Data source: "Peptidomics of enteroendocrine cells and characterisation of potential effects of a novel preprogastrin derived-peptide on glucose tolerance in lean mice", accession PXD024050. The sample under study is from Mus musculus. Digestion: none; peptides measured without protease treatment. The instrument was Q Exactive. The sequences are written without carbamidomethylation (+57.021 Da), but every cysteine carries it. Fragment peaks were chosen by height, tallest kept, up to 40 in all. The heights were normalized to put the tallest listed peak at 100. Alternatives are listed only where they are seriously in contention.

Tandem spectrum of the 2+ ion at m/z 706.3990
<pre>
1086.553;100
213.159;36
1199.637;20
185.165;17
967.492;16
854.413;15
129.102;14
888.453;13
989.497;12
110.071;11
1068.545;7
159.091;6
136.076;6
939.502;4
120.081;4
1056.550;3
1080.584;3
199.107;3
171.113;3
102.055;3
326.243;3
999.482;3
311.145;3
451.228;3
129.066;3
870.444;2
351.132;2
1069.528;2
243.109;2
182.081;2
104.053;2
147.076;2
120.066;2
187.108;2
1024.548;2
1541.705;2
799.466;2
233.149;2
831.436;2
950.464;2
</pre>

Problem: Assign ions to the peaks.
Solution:
120.07	y1
233.15	y2
831.44	y7
888.45	y8
989.50	y9
1086.55	y10
1199.64	y11
213.16	b2
326.24	b3
102.06	y1-H2O
870.44	y8-H2O
1068.55	y10-H2O
1069.53	y10-NH3
185.17	a2
171.11	PT-CO internal
199.11	PT internal
243.11	NQ internal

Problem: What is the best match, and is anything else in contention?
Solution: VLLPTGNQRAELT (confident, 99%)

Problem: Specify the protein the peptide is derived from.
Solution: Smoothelin (Smtn, Q921U8), residues 475 to 487.

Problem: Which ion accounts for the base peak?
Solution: It is y10 at m/z 1086.553: the last 10 residues (PTGNQRAELT), charge 1+.

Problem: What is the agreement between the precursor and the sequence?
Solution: Calculated m/z: 706.3988; error: +0.3 ppm.

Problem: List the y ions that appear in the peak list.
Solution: y1, y2, y7, y8, y9, y10 and y11.